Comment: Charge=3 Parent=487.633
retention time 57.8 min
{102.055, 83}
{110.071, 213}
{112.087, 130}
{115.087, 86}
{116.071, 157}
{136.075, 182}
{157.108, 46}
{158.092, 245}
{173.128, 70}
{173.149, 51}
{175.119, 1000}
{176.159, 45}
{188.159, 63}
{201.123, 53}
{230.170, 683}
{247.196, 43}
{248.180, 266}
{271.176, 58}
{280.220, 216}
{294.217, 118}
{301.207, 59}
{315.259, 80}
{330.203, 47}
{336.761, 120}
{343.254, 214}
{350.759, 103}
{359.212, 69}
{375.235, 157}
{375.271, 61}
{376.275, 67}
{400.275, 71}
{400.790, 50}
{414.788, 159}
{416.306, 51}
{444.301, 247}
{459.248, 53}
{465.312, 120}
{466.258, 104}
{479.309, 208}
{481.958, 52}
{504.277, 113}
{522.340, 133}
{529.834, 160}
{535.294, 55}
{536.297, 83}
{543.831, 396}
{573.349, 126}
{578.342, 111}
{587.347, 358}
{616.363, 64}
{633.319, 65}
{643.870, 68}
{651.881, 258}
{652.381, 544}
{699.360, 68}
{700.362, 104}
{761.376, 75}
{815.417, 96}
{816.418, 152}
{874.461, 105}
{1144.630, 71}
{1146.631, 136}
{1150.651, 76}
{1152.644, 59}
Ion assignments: 175.119 y1, 230.170 cleaved tag, 543.831 b5²⁺, 587.347 b6²⁺, 158.092 y1-NH3, 479.309 b4²⁺, 414.788 b3²⁺, 375.235 y3, 112.087 Imm-R-NH3, 294.217 b1²⁺, 504.277 y4, 578.342 b6-H2O²⁺, 874.461 y7, 350.759 b2²⁺, 102.055 Imm-E, 761.376 y6, 633.319 y5, 271.176 y2-NH3, 481.958 p-NH3³⁺, 157.108 y1-H2O
Candidate sequences:
1) (tmt)-K(tmt)IQEESLR [near certain, 99%]
Chemical formula: C58[13C]8H115N15[15N]2O19; Share of listed intensity explained: 45%; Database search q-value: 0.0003; Protein's organism: Mus musculus; Precursor neutral mass: 1459.877 Da; Residues whose order the peaks leave open: none

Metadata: The analysed material came from Mus musculus. Experimental condition: material: primary lung fibroblasts; tmt channels: control, hypoosmotic, hyperosmotic, low temperature, high temperature (duplicates) mixed in one run. Cleavage enzyme: trypsin. Peptides were fragmented with HCD and the spectra were recorded on Q Exactive.